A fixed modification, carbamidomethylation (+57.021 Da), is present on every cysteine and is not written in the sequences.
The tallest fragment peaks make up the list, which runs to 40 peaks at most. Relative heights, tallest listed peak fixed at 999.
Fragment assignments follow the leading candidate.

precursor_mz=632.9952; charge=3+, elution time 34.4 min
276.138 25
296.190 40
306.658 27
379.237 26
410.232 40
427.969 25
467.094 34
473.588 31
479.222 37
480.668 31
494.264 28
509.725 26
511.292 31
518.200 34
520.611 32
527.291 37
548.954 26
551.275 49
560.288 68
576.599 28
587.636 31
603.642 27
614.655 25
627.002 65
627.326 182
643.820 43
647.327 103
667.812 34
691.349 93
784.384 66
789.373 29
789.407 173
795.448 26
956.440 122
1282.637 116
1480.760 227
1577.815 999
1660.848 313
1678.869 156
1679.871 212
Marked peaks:
m/z 647.33: y5
m/z 784.38: y6 +H
m/z 956.44: y8 +GD
m/z 1282.64: y11 +NVI
m/z 691.35: y12^2 +V
m/z 1480.76: y13 +V
m/z 1577.82: y14 +P
m/z 789.41: y14^2
m/z 1678.87: y15 +T
m/z 1660.85: y15-H2O
m/z 627.00: prec-H2O^3
m/z 627.33: prec-NH3^3
m/z 1679.87: y15 13C
Top candidate: AFTPVVNVIGDHATYHR (99%)
Modified residues: none | Share of listed intensity explained: 76% | Precursor neutral mass: 1895.964 Da | Order not fixed by the main ion series: A1-F2, N7-I9, G10-D11, A13-R17

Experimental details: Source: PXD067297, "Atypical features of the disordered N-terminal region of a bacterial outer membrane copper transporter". Sample origin: Caulobacter vibrioides NA1000. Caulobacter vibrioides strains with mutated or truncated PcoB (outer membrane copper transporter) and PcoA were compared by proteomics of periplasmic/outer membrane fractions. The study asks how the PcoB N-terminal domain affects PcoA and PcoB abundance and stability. Sample conditions: strain: NA1000; medium: PYE. Proteolytic enzyme: trypsin. Which instrument? timsTOF Pro.